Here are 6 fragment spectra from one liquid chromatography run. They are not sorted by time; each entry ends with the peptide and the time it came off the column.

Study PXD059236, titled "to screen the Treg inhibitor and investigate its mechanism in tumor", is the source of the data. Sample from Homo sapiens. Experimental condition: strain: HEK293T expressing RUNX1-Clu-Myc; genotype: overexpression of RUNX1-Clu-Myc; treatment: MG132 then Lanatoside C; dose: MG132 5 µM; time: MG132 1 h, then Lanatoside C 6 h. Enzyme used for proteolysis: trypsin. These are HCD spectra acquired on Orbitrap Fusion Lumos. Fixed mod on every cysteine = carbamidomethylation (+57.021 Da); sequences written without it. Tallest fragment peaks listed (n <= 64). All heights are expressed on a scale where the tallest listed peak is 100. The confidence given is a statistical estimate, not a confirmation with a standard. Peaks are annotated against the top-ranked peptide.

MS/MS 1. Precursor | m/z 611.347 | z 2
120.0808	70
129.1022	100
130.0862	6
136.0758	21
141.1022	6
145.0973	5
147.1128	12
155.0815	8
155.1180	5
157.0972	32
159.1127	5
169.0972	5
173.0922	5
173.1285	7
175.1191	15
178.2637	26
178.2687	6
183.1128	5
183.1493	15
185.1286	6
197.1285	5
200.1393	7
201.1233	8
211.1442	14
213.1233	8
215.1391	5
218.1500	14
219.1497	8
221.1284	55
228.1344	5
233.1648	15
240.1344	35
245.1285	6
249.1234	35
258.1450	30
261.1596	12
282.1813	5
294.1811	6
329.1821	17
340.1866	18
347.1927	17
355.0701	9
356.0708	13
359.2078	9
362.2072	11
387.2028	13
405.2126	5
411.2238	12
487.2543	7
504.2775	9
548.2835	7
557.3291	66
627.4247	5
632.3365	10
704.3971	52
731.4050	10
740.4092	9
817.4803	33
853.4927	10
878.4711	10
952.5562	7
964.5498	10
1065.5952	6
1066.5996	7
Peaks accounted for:
ion	m/z
y1	147.1128
y2	218.1500
y3	347.1927
y5	557.3291
y6	704.3971
y7	817.4803
y8	964.5498
y9	1065.5952
b2	157.0972
b3	258.1450
b4	405.2126
y1-NH3	130.0862
y2-H2O	200.1393
y2-NH3	201.1233
y3-H2O	329.1821
b3-H2O	240.1344
b4-H2O	387.2028
a2	129.1022
internal-PI-CO	183.1493
internal-PI	211.1442
internal-TF-CO	221.1284
internal-FL-CO	233.1648
internal-FP	245.1285
internal-TF	249.1234
internal-FL	261.1596
internal-PIQ(+0.98)	340.1866
internal-TFL	362.2072
internal-PIQ(+0.98)A	411.2238
internal-FPIQ(+0.98)	487.2543
imm F	120.0808
y9 isotope	1066.5996
Matches:
#1 GVTFLFPIQ(+0.98)AK (confidence 99%)
Recorded at 49.3 min

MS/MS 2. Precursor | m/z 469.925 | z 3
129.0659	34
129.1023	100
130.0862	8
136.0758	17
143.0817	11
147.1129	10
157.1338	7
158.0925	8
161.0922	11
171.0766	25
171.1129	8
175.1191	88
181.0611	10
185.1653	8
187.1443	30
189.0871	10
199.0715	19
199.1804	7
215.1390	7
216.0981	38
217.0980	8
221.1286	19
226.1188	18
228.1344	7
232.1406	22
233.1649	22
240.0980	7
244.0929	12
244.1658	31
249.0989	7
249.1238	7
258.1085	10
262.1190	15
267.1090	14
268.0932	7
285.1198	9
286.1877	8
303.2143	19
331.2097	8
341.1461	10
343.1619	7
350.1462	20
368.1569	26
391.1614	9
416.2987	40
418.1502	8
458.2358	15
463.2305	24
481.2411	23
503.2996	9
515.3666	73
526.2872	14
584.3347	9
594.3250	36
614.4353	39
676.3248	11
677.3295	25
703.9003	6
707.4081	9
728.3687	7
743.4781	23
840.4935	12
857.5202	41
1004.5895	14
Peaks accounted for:
ion	m/z
y1	175.1191
y2	303.2143
y3	416.2987
y4	515.3666
y5	614.4353
y6	743.4781
y7	857.5202
y8	1004.5895
b2	216.0981
y1-NH3	158.0925
y2-NH3	286.1877
y7-NH3	840.4935
b2-NH3	199.0715
b3-H2O	285.1198
internal-NQ(+0.98)V	343.1619
internal-FNQ(+0.98)	391.1614
Matches:
#1 TNSTFNQ(+0.98)VVLKR (confidence 95%)
Recorded at 26.8 min

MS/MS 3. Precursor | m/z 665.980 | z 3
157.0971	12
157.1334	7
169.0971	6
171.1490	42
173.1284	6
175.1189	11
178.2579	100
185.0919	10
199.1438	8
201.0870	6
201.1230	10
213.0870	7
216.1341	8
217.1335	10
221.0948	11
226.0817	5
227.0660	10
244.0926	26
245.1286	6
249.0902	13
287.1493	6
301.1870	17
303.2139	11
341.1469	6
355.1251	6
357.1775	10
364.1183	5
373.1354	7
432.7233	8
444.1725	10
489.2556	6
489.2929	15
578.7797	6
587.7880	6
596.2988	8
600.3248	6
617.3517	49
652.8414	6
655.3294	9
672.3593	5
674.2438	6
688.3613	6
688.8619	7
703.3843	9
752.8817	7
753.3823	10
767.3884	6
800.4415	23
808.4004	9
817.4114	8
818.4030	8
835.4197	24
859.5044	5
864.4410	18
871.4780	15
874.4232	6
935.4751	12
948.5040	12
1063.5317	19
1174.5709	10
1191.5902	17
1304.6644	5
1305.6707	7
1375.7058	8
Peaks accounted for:
ion	m/z
y2	303.2139
y3	489.2929
y4	617.3517
y5	835.4197
y6	948.5040
y7	1063.5317
y8	1191.5902
y8^2	596.2988
y9	1304.6644
y9^2	652.8414
y10	1375.7058
y10^2	688.3613
y11^2	752.8817
y13^2	874.4232
b2	249.0902
b3	364.1183
y4-NH3	600.3248
y8-NH3	1174.5709
y8-NH3^2	587.7880
y12-NH3^2	808.4004
b2-CH4SO	185.0919
b6-H2O	674.2438
a2	221.0948
internal-DQE-H2O	355.1251
internal-IQD	357.1775
internal-DQE	373.1354
internal-DQEA	444.1725
y10^2 isotope	688.8619
y11^2 isotope	753.3823
y9 isotope	1305.6707
Matches:
#1 M(+15.99)TDQEAIQDLW(+31.99)QWRK (confidence 90%)
Recorded at 38.0 min

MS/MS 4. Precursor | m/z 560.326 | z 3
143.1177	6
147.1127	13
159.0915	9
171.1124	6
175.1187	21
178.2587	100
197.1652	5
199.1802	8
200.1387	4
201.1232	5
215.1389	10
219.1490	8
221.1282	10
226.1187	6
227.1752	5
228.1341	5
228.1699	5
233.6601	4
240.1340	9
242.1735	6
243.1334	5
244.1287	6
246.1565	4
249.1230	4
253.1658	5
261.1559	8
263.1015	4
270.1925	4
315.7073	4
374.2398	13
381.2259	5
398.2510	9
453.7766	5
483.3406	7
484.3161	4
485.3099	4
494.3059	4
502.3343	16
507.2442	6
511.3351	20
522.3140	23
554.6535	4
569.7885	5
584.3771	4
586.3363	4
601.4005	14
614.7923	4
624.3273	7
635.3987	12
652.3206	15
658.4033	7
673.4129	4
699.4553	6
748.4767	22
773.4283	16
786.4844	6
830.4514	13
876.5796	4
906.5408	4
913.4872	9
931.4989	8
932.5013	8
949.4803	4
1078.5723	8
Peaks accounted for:
ion	m/z
y1	147.1127
y2	261.1559
y3	374.2398
y4	502.3343
y5	601.4005
y6	748.4767
y8	906.5408
y8^2	453.7766
b2	270.1925
b3	398.2510
b4	511.3351
b5	658.4033
b6	773.4283
b7	830.4514
b8	931.4989
b9	1078.5723
y2-NH3	244.1287
y4-NH3	485.3099
y5-NH3	584.3771
b2-NH3	253.1658
b3-NH3	381.2259
b4-NH3	494.3059
b8-H2O	913.4872
a4	483.3406
precursor-NH3^3	554.6535
b8 isotope	932.5013
Matches:
#1 LRQIFN(+0.98)GTFVKLNK (confidence 99%)
Recorded at 36.6 min

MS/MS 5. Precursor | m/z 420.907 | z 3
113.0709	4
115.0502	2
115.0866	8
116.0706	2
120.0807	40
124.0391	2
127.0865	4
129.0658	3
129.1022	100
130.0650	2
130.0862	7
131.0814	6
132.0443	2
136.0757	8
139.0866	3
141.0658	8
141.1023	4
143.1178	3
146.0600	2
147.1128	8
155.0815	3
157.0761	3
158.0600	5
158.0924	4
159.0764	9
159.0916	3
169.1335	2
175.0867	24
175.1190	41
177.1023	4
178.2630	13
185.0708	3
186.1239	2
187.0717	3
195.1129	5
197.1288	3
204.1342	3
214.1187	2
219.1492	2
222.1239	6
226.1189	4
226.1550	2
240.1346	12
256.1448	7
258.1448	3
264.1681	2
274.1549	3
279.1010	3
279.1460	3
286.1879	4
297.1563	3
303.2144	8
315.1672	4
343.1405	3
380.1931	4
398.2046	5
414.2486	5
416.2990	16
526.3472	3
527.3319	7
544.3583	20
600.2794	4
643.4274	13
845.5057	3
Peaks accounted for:
ion	m/z
y1	175.1190
y2	303.2144
y3	416.2990
y4	544.3583
y5	643.4274
y6	845.5057
b2	258.1448
b3	315.1672
y1-NH3	158.0924
y2-NH3	286.1879
y4-H2O	526.3472
y4-NH3	527.3319
y4-NH3^2	264.1681
b2-H2O	240.1346
b3-H2O	297.1563
b4-H2O	398.2046
b5-H2O	600.2794
imm W	159.0916
Matches:
#1 EKGTW(+15.99)VQLKR (confidence 90%)
Recorded at 18.6 min

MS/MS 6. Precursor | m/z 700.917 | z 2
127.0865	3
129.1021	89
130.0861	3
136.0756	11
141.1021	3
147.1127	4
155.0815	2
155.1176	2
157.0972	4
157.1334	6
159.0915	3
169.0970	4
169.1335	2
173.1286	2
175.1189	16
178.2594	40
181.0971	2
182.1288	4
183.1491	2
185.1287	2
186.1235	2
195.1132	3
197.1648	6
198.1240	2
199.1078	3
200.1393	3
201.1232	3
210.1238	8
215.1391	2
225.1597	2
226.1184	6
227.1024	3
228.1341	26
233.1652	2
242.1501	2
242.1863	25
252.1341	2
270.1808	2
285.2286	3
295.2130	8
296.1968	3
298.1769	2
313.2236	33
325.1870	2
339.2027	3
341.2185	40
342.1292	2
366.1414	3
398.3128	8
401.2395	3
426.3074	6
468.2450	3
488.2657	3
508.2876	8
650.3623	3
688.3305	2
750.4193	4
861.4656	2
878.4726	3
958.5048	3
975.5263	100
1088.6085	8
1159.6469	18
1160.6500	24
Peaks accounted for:
ion	m/z
y1	175.1189
y4	508.2876
y6	750.4193
y7	878.4726
y8	975.5263
y8^2	488.2657
y9	1088.6085
y10	1159.6469
b2	242.1863
b3	313.2236
b4	426.3074
y8-NH3	958.5048
b2-NH3	225.1597
b3-H2O	295.2130
b3-NH3	296.1968
a3	285.2286
a4	398.3128
internal-AI-CO	157.1334
internal-AI	185.1287
internal-PQ-CO	198.1240
internal-KA	200.1393
internal-PQ	226.1184
internal-QL	242.1501
internal-IPQ	339.2027
internal-PQLQ(+0.98)	468.2450
internal-PQLQ(+0.98)GY	688.3305
imm Y	136.0756
y10 isotope	1160.6500
Matches:
#1 IKAIPQLQ(+0.98)GYLR (confidence 95%)
Recorded at 37.2 min